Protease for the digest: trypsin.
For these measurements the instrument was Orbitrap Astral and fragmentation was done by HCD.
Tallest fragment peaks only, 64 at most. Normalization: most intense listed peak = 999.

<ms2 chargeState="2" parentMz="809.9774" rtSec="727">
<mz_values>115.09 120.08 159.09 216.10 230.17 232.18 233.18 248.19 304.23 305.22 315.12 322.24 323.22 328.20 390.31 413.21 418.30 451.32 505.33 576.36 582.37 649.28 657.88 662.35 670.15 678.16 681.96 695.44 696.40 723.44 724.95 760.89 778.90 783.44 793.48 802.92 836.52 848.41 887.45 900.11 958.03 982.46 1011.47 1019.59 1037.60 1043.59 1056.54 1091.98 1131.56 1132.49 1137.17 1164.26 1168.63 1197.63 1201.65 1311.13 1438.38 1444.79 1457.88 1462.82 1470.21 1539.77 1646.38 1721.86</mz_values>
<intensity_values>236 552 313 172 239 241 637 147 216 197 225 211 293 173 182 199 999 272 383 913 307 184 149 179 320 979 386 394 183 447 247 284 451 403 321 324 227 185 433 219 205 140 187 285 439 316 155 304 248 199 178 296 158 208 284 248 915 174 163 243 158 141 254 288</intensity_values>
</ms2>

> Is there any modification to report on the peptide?
Yep: a TMTpro tag on the N-terminus and a TMTpro tag on K9.

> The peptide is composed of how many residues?
The peptide has 9 residues.

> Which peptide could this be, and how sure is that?
[TMTpro]-LSAFLSNMK[TMTpro]
Posterior probability: 0.99

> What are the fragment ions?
[(451.32, "y1"), (582.37, "y2"), (696.40, "y3"), (783.44, "y4"), (1043.59, "y6"), (1201.65, "y8"), (418.30, "b1"), (505.33, "b2"), (576.36, "b3"), (723.44, "b4"), (836.52, "b5"), (1037.60, "b7"), (1168.63, "b8"), (1019.59, "b7-H2O"), (390.31, "a1"), (695.44, "a4"), (120.08, "Imm-F")]

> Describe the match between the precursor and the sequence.
Theoretical m/z = 809.9777, thus error = -0.4 ppm.

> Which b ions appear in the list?
b1, b2, b3, b4, b5, b7 and b8.

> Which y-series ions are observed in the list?
y1, y2, y3, y4, y6 and y8.